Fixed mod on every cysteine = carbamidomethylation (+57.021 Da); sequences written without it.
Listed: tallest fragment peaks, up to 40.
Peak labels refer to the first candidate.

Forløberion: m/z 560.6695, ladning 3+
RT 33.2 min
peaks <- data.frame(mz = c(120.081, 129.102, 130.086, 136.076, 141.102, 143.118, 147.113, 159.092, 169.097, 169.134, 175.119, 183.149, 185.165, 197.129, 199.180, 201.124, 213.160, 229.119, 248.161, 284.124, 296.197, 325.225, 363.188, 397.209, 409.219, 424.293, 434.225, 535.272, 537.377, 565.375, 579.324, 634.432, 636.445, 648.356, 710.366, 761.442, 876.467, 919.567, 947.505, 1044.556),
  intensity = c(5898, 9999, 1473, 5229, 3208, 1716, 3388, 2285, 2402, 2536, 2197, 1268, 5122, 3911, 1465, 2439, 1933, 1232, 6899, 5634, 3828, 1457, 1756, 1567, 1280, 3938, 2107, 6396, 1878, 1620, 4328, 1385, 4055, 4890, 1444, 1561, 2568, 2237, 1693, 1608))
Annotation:
147.113 → y_1
248.161 → y_2
363.188 → y_3
434.225 → y_4
535.272 → y_5
648.356 → y_6
761.442 → y_7
876.467 → y_8
947.505 → y_9
1044.556 → y_10
213.160 → b_2
537.377 → b_5
636.445 → b_6
919.567 → b_9
129.102 → y_1-H2O
130.086 → y_1-NH3
185.165 → a_2
141.102 → internal PA-CO
169.097 → internal PA
169.134 → internal PV-CO
197.129 → internal PV
201.124 → internal DL-CO
229.119 → internal DL
284.124 → internal PAD
296.197 → internal PVV
325.225 → internal KPV
397.209 → internal PADL
424.293 → internal KPVV
Candidate: VIKPVVPADLLTADTK
Confidence in the match: 0.99
Modifications: none; Calculated monoisotopic mass: 1678.9869 Da; Error: -0.1 ppm; Matched intensity: 75%; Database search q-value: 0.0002; Residues the ladder does not order: V1-I2, K3-V5

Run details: Peptides were generated by digestion with trypsin. The mass spectrometer used was Q Exactive HF, with HCD as the fragmentation method.